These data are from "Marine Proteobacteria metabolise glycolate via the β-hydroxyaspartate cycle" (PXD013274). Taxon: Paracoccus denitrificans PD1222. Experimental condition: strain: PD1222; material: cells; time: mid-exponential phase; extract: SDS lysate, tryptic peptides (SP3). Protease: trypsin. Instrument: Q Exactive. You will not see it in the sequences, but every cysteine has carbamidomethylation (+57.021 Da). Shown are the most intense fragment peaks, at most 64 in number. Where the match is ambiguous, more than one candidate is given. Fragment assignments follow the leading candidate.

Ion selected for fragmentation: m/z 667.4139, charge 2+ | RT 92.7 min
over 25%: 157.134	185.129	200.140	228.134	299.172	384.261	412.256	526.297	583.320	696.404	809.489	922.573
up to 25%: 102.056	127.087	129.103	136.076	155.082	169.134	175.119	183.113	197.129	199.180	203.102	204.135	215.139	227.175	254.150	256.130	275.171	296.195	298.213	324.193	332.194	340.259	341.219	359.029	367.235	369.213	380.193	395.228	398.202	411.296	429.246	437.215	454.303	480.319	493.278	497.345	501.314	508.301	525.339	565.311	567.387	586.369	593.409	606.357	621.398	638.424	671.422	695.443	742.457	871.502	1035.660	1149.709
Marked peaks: 204.135 [y2], 275.171 [y3], 332.194 [y4], 429.246 [y5], 526.297 [y6], 583.320 [y7], 696.404 [y8], 809.489 [y9], 922.573 [y10], 1035.660 [y11], 1149.709 [y12], 185.129 [b2], 299.172 [b3], 412.256 [b4], 525.339 [b5], 638.424 [b6], 129.103 [y1-H2O], 395.228 [b4-NH3], 621.398 [b6-NH3], 157.134 [a2], 384.261 [a4], 497.345 [a5], 127.087 [int. GP-CO], 155.082 [int. GP], 199.180 [int. II-CO], 200.140 [int. IN-CO], 227.175 [int. II], 228.134 [int. IN], 340.259 [int. IIL], 341.219 [int. INI], 380.193 [int. PPGAG], 454.303 [int. INII]
First choice: AINIILLGPPGAGK
ID confidence: secure, 99%
Mods: none
Chemical formula: C62H108N16O16
Theoretical neutral mass: 1332.8129 Da
Error: +0.2 ppm
Matched intensity: 82%
Backbone bonds with an ion: 11 of 13
From protein: Adenylate kinase (adk, A1B049)
Taxon: Paracoccus denitrificans
Order not fixed by the main ion series: A1-I2, G13-K14
Probably mixed in: LAVQNTLNDYEAGINVLR, 3+, precursor 668.36. Ions: 175.119 [y1], 501.314 [y4], 671.422 [y6], 742.457 [y7], 871.502 [y8]